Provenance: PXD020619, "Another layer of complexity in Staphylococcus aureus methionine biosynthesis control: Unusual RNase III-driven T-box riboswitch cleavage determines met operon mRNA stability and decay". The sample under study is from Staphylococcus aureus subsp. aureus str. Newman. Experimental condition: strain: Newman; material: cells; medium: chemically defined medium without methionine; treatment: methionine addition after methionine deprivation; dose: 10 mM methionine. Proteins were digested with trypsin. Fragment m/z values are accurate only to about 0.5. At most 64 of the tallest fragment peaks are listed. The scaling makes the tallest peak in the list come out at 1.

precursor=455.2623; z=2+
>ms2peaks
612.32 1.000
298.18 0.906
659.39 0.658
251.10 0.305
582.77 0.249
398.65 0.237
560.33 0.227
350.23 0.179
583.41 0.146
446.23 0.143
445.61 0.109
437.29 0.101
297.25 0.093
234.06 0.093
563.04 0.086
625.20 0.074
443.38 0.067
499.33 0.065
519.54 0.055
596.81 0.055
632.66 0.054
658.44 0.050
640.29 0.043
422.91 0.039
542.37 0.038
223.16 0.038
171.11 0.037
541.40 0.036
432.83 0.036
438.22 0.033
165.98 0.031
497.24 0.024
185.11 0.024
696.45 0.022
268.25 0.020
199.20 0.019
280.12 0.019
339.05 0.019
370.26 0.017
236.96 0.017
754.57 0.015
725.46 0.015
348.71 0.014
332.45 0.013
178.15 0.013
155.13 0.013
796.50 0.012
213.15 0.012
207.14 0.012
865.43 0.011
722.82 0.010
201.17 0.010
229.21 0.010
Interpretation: IHVFDIR(+10.01) (confidence 99%)
Mods: a heavy SILAC label on R7
Monoisotopic mass: 908.5108 Da
Mass error: -0.8 ppm
Share of listed intensity explained: 67%
Bonds covered: 6 of 6
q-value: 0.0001
Taxon: Staphylococcus aureus
Order not shown by the fragments: none
Ion assignments:
  612.32 b5
  298.18 y2
  659.39 y5
  251.10 b2
  398.65 y6(2+)
  560.33 y4
  350.23 b3
  446.23 precursor-H2O(2+)
  542.37 y4-H2O
  223.16 a2
  497.24 b4
  185.11 y1